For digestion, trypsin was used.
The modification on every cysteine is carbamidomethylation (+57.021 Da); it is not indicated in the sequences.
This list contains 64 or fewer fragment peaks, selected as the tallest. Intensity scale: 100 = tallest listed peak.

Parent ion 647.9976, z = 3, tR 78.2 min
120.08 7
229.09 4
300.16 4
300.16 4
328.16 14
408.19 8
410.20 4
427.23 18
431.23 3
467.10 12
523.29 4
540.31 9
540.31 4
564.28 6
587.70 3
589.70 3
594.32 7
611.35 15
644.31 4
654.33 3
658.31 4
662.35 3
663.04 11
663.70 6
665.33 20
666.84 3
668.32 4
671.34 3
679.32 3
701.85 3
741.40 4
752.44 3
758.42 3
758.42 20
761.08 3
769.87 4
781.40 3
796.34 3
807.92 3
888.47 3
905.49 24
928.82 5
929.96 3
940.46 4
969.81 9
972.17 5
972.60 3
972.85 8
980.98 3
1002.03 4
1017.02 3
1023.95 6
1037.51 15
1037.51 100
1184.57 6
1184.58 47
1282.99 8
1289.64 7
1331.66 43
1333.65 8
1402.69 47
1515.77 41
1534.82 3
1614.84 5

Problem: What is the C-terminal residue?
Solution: K, lysine.

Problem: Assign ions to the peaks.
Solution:
F immonium	120.08
b3	229.09
b4	328.16
y3	408.19
b5-17	410.20
b5	427.23
b6-17	523.29
b6	540.31
y5	564.28
b7-17	594.32
b7	611.35
y6	665.33
y13^2+	701.85
b8-17	741.40
b8	758.42
y15^2+	807.92
b9-17	888.47
b9	905.49
y9	940.46
y10	1037.51
y11	1184.57
y12	1331.66
y13	1402.69
y14	1515.77
b16	1534.82
y15	1614.84

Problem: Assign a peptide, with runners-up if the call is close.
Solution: GGNVVLAFFPGAFTGVCTK [0.99]

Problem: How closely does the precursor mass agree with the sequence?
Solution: Calculated m/z 648.0012 implies an error of -5.6 ppm.

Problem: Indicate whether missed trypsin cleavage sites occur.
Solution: No, none.